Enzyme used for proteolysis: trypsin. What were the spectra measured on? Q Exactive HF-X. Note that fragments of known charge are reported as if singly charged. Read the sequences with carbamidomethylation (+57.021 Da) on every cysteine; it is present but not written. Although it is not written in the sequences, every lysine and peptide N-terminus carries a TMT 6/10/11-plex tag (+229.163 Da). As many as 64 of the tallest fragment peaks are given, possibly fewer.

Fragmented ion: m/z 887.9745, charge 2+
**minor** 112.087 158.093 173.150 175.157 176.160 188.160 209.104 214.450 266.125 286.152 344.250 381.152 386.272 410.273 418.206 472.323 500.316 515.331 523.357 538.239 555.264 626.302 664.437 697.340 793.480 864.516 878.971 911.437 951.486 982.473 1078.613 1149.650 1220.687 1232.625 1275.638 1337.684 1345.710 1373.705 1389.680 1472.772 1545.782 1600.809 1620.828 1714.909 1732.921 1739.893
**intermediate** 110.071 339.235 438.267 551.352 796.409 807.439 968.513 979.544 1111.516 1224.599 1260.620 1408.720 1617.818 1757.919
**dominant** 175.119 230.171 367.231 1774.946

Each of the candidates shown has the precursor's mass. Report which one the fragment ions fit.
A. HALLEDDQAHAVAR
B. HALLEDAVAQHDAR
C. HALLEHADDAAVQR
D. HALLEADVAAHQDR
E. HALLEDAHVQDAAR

Option: D; peptide: HALLEADVAAHQDR. Per candidate, the matched b and y ions number 12 for A, 18 for B, 14 for C, 22 for D and 14 for E.

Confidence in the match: 99%
Annotated peaks: 175.12: y1 | 418.21: y3 | 555.26: y4 | 626.30: y5 | 697.34: y6 | 796.41: y7 | 911.44: y8 | 982.47: y9 | 1111.52: y10 | 1224.60: y11 | 1337.68: y12 | 1408.72: y13 | 367.23: b1 | 438.27: b2 | 551.35: b3 | 664.44: b4 | 793.48: b5 | 864.52: b6 | 979.54: b7 | 1078.61: b8 | 1149.65: b9 | 1220.69: b10 | 158.09: y1-NH3 | 538.24: y4-NH3 | 339.24: a1 | 410.27: a2 | 523.36: a3 | 878.97: parent-H2O^2 | 1774.95: parent | 209.10: AH internal | 266.13: HQ internal | 381.15: HQD internal | 110.07: imm H | 112.09: imm R-NH3 | 230.17: whole tag